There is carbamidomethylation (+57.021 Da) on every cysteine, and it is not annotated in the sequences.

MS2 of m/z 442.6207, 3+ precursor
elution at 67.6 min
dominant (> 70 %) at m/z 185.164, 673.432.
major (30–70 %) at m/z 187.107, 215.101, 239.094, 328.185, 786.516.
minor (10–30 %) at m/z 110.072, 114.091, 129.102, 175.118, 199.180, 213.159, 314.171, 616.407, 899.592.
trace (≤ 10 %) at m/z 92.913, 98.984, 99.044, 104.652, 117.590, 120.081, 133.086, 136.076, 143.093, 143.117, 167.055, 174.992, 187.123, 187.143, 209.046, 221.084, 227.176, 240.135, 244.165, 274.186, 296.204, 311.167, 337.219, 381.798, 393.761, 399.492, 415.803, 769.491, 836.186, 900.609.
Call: LVDVLLGTVIKR
Reliability: 99%
Next best: none
PTMs: none
Elemental formula: C61H112N16O16
Theoretical neutral mass: 1324.8442 Da
Precursor error: -3.0 ppm
Intensity explained: 68%
Species: Nitrospira moscoviensis
Measured neutral mass: 1324.840 Da
Fragment annotation:
175.118	y1
616.407	y5
673.432	y6
337.219	y6^2+
786.516	y7
393.761	y7^2+
899.592	y8
213.159	b2
328.185	b3
769.491	y7-17
185.164	a2
187.107	int(VD-28)
199.180	int(LL-28)
215.101	int(VD)
227.176	int(LL)
314.171	int(VDV)

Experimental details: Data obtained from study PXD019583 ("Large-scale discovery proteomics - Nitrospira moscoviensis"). The sample was sourced from Nitrospira moscoviensis. Sample details: run type: fraction series; strain: M-1; genome: NZ_CP011801.1; material: cells; medium: NOB mineral salts medium with nitrite; setting: membrane bioreactor, steady state; extract: soluble protein fraction, high pH reversed-phase fractionated; fraction: high pH fraction 8. For digestion, trypsin was used. Instrument for these spectra: Q Exactive.